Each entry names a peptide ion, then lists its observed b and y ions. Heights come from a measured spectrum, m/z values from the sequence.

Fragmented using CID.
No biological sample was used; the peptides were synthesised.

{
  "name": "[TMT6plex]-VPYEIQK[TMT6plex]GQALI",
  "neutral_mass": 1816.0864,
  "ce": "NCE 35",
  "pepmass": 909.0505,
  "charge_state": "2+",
  "peakList": [[329.239, 34, "b1"], [589.355, 2, "b3"], [658.903, 16, "b7²⁺"], [687.413, 4, "b8²⁺"], [696.408, 1, "y10²⁺"], [718.397, 14, "b4"], [744.935, 13, "y11²⁺"], [751.443, 26, "b9²⁺"], [786.961, 72, "b10²⁺"], [831.481, 8, "b5"], [843.503, 100, "b11²⁺"], [858.561, 11, "y6"], [959.540, 6, "b6"], [986.620, 10, "y7"], [1099.704, 15, "y8"], [1228.746, 4, "y9"], [1316.798, 2, "b7"], [1391.810, 2, "y10"], [1488.862, 94, "y11"]]
}

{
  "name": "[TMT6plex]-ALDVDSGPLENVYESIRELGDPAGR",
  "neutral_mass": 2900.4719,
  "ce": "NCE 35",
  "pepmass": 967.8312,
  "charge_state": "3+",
  "peakList": [[400.230, 80, "y4"], [414.291, 3, "b2"], [529.318, 23, "b3"], [585.815, 3, "y11²⁺"], [628.387, 3, "b4"], [743.414, 34, "b5"], [830.446, 3, "b6"], [838.424, 3, "y15²⁺"], [887.467, 6, "b7"], [1036.524, 3, "y19²⁺"], [1044.544, 3, "b17²⁺"], [1080.040, 17, "y20²⁺"], [1109.065, 6, "b18²⁺"], [1226.647, 6, "b10"], [1244.601, 6, "y23²⁺"], [1251.632, 100, "b21²⁺"], [1301.143, 6, "y24²⁺"], [1364.187, 6, "b24²⁺"], [1731.864, 3, "b14"]]
}

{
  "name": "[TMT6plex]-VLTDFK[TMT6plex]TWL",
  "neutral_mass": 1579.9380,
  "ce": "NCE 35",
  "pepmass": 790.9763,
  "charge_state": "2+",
  "peakList": [[329.239, 26, "b1"], [442.323, 19, "b2"], [543.370, 9, "b3"], [581.865, 36, "b6²⁺"], [632.389, 49, "b7²⁺"], [658.397, 100, "b4"], [725.429, 45, "b8²⁺"], [776.487, 9, "y4"], [805.466, 5, "b5"], [923.555, 87, "y5"], [1038.582, 19, "y6"], [1139.630, 31, "y7"], [1162.724, 3, "b6"], [1252.714, 43, "y8"], [1263.771, 1, "b7"]]
}

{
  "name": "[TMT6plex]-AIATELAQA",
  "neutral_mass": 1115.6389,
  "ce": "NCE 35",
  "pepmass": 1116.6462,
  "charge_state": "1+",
  "peakList": [[414.291, 8, "b2"], [485.328, 11, "b3"], [586.376, 10, "b4"], [715.419, 53, "b5"], [816.446, 1, "y8"], [828.503, 76, "b6"], [899.540, 100, "b7"], [1027.599, 92, "b8"]]
}

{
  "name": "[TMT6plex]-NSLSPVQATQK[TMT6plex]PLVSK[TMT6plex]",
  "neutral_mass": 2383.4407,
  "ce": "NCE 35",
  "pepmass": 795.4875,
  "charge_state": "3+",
  "peakList": [[344.213, 8, "b1"], [376.276, 13, "y1"], [431.245, 12, "b2"], [463.308, 18, "y2"], [544.329, 18, "b3"], [562.376, 11, "y3"], [565.389, 15, "y6²⁺"], [629.418, 10, "y7²⁺"], [631.361, 36, "b4"], [675.460, 4, "y4"], [679.942, 18, "y8²⁺"], [715.461, 18, "y9²⁺"], [728.414, 2, "b5"], [772.513, 100, "y5"], [779.490, 17, "y10²⁺"], [806.975, 68, "b11²⁺"], [827.482, 8, "b6"], [829.024, 4, "y11²⁺"], [855.501, 3, "b12²⁺"], [877.551, 31, "y12²⁺"], [912.043, 9, "b13²⁺"], [921.067, 33, "y13²⁺"], [955.541, 10, "b7"], [961.577, 25, "b14²⁺"], [977.609, 19, "y14²⁺"], [1005.093, 9, "b15²⁺"], [1021.125, 19, "y15²⁺"], [1026.578, 6, "b8"], [1127.626, 5, "b9"], [1129.771, 11, "y6"], [1255.684, 9, "b10"], [1257.829, 3, "y7"], [1358.877, 3, "y8"], [1429.914, 2, "y9"], [1612.942, 2, "b11"]]
}